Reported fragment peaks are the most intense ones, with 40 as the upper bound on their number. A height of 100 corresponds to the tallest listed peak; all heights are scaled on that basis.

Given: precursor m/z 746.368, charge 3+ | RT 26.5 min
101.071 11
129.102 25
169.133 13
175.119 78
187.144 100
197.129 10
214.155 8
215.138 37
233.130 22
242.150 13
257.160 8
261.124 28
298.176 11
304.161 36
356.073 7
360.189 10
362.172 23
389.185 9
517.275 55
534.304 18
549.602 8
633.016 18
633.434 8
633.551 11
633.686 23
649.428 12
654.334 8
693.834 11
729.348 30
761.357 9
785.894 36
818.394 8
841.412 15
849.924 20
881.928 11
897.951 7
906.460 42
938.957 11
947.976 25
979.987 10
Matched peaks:
imm(Q)	101.071
y1	175.119
a2	187.144
b2-H2O	197.129
b2	215.138
b3-CH4SO	298.176
y2	304.161
b3	362.172
M(+15.99)LQ internal	389.185
y12-CH4SO++	729.348
y12++	761.357
y14-CH4SO++	849.924
y14++	881.928
Best candidate: TLM(+15.99)LQIAKQEM(+15.99)EREAEER (90%)
PTMs: oxidation on M3 and oxidation on M11; Explained intensity: 46%; Bonds covered: 6 of 17; Species: Mus musculus; Stretches of unproven order: T1-L2, Q5-I6, A7-E16

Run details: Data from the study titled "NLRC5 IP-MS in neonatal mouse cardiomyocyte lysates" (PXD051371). Species sampled: Mus musculus. Enzymatic digestion was performed using trypsin. Instrument: Q Exactive HF, HCD.